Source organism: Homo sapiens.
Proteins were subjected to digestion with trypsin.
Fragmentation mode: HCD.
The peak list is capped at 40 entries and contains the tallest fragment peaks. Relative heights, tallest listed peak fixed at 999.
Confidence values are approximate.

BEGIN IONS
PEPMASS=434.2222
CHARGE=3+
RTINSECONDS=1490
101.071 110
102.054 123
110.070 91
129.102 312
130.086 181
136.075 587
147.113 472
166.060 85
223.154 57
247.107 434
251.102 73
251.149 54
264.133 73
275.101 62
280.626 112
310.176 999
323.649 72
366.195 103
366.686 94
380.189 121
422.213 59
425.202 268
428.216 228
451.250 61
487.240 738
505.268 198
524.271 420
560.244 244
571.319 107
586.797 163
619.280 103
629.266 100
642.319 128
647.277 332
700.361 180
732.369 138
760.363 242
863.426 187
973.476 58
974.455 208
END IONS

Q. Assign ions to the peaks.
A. 147.113 y(1), 310.176 y(2), 425.202 y(3), 524.271 y(4), 505.268 y(8) 2+, 586.797 y(9) 2+, 129.102 y(1)-H2O, 130.086 y(1)-NH3, 275.101 b(2)-NH3, 560.244 b(4)-NH3, 280.626 b(4)-NH3 2+, 647.277 b(5)-NH3, 323.649 b(5)-H2O 2+, 760.363 b(6)-NH3, 380.189 b(6)-H2O 2+, 973.476 b(8)-H2O, 974.455 b(8)-NH3, 487.240 b(8)-H2O 2+, 101.071 a(1), 264.133 a(2), 428.216 prec-H2O 3+, 102.054 imm. E, 136.075 imm. Y

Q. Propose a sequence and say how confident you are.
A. QYERSIVDYK (confidence 99%)

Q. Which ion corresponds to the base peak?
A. m/z 310.176 is labelled y(2), which refers to the last 2 residues (YK), charge 1+.

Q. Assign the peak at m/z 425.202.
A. The identity of the m/z 425.202 peak is y(3): the last 3 residues (DYK), charge 1+.

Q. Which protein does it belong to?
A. Alpha-actinin-4 (ACTN4, O43707), residues 692 to 701.

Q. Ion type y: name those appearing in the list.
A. y1, y2, y3, y4, y8 and y9.